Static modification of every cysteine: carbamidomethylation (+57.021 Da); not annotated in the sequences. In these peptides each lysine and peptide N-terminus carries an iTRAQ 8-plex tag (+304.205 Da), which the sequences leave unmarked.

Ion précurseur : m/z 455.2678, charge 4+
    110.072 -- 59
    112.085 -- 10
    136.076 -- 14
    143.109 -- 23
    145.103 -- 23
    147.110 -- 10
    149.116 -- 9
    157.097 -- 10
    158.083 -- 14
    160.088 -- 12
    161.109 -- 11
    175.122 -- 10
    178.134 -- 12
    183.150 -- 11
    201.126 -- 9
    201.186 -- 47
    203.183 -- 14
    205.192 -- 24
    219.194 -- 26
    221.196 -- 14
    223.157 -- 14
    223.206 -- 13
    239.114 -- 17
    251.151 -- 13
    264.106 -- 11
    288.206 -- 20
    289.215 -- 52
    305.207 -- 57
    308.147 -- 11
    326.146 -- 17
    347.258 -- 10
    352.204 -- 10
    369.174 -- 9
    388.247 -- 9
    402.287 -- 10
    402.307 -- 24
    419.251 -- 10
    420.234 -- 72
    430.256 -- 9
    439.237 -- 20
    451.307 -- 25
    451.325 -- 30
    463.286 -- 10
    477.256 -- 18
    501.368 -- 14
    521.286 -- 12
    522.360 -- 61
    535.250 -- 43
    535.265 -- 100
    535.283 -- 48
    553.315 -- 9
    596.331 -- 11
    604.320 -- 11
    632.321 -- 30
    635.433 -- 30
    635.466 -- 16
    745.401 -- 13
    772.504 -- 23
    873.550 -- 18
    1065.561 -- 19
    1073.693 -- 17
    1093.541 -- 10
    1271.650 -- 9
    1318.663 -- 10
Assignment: DDPIISTHLAK
Conf.: 99%
Runners-up: none close
Modifications: only the fixed ones; Theoretical neutral mass: 1817.0508 Da; Error: -4.8 ppm; Bond coverage: 9 of 10; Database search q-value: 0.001; Protein: PCI domain-containing protein (PSMD11, A0ABI7XZ17); Neutral mass: 1817.042 Da
Fragment annotation:
| m/z | ion |
|---|---|
| 535.265 | b2 |
| 420.234 | b1 |
| 522.360 | y2 |
| 110.072 | H immonium |
| 635.433 | y3 |
| 451.325 | y1 |
| 632.321 | b3 |
| 772.504 | y4 |
| 873.550 | y5 |
| 326.146 | int. STH |
| 745.401 | b4 |
| 604.320 | a3 |

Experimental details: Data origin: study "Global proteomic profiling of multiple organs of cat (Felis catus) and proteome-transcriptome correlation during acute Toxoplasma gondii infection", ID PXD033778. Biological source: Felis catus. Sample conditions: time: 7 days post-infection. Peptides were generated by digestion with trypsin. Acquisition instrument: TripleTOF 5600.